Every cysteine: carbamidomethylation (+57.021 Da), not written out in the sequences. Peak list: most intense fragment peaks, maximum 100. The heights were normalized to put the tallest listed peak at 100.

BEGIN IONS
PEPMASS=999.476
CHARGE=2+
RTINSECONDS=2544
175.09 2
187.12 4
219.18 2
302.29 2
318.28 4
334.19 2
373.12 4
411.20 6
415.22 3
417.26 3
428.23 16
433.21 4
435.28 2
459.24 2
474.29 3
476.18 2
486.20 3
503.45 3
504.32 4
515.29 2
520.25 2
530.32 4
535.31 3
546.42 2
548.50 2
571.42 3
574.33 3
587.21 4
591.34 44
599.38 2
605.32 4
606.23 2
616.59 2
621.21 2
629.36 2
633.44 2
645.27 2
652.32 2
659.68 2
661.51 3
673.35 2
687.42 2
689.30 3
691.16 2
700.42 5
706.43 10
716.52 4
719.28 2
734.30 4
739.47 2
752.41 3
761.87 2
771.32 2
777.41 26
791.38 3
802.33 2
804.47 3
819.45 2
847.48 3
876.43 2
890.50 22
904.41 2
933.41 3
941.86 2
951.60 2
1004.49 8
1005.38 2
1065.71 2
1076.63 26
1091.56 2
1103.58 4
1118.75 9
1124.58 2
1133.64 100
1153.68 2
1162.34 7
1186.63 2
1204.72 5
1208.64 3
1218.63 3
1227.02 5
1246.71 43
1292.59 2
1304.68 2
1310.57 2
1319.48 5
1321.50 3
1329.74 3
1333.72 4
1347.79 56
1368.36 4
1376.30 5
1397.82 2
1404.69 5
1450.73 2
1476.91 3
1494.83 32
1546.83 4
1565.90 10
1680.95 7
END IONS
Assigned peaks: 428.23 is y4+, 591.34 is y5+ +Y, 706.43 is y6+ +D, 777.41 is y7+ +A, 890.50 is y8+ +I, 1076.63 is y9+ +W, 1133.64 is y10+ +G, 1246.71 is y11+ +L, 1347.79 is y12+ +T, 1494.83 is y13+ +F, 1565.90 is y14+ +A, 1680.95 is y15+ +D, 187.12 is b2+ +GE, 318.28 is b3+ +M, 433.21 is b4+ +D, 504.32 is b5+ +A, 752.41 is b7+ +FT, 1292.59 is b12+, 411.20 is y4-NH3+, 574.33 is y5-NH3+, 689.30 is y6-NH3+, 1329.74 is y12-H2O+, 1476.91 is y13-H2O+, 415.22 is b4-H2O+, 486.20 is b5-H2O+, 633.44 is b6-H2O+, 734.30 is b7-H2O+, 847.48 is b8-H2O+, 904.41 is b9-H2O+
ID: GEMDAFTLGWIADYPGVR (prob. 99%)
Mods: none
Molecular formula: C91H132N22O27S
Intensity explained: 69%
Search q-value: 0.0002
Measured neutral mass: 1996.937 Da
Residues whose order the peaks leave open: G1-E2, P15-R18

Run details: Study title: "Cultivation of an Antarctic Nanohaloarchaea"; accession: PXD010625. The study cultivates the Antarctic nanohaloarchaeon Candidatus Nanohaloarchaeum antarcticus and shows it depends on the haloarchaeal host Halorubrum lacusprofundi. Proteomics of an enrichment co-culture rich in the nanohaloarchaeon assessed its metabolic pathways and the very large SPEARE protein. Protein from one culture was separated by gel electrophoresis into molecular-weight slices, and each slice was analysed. Sample conditions: run type: fraction series; organism: Candidatus Nanohaloarchaeum antarcticus with Halorubrum lacusprofundi (enrichment co-culture); material: cells (whole cell protein extract); extract: SDS-PAGE gel slice, in-gel trypsin digest; fraction: gel slice 52-95 kDa. Digested with trypsin. Spectrometer: Orbitrap Fusion Lumos. Fragments were measured at unit resolution, so match them within 0.5 m/z.